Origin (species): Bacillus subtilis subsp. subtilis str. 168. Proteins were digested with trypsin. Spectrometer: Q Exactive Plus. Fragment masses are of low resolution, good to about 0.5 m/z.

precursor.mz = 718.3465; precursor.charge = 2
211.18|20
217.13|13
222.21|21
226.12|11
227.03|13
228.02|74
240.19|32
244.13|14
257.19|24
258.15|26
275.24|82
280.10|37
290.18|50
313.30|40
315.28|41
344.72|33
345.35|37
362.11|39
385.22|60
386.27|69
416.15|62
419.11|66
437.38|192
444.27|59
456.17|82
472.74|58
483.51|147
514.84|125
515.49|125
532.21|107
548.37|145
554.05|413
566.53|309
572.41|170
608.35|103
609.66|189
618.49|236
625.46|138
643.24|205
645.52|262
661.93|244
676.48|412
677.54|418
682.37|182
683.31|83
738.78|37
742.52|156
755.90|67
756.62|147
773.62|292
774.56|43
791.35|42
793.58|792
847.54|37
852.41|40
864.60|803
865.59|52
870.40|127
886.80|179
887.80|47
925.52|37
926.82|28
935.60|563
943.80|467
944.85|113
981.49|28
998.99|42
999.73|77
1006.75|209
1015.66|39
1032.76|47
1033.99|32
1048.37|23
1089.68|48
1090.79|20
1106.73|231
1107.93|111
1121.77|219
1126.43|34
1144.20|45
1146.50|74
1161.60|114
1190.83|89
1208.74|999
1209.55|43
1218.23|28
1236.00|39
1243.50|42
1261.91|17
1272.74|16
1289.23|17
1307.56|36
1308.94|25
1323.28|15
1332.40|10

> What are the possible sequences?
VQSDAAAVQEFDR (99%)

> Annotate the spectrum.
| m/z | ion |
|---|---|
| 290.18 | y2 +DR |
| 437.38 | y3 +F |
| 566.53 | y4 +E |
| 793.58 | y6 +VQ |
| 864.60 | y7 +A |
| 935.60 | y8 +A |
| 1006.75 | y9 +A |
| 1121.77 | y10 +D |
| 1208.74 | y11 +S |
| 315.28 | b3 +VQS |
| 572.41 | b6 +DAA |
| 742.52 | b8 +AV |
| 999.73 | b10 +QE |
| 548.37 | y4-H2O |
| 676.48 | y5-H2O |
| 847.54 | y7-NH3 |
| 211.18 | b2-NH3 |
| 483.51 | b5-H2O |
| 625.46 | b7-H2O |
| 865.59 | y7 M+1 |
| 1209.55 | y11 M+1 |

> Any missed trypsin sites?
None present.

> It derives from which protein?
Small ribosomal subunit protein bS6 (rpsF, P21468), residues 65 to 77.

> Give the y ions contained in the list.
y2, y3, y4, y6, y7, y8, y9, y10 and y11.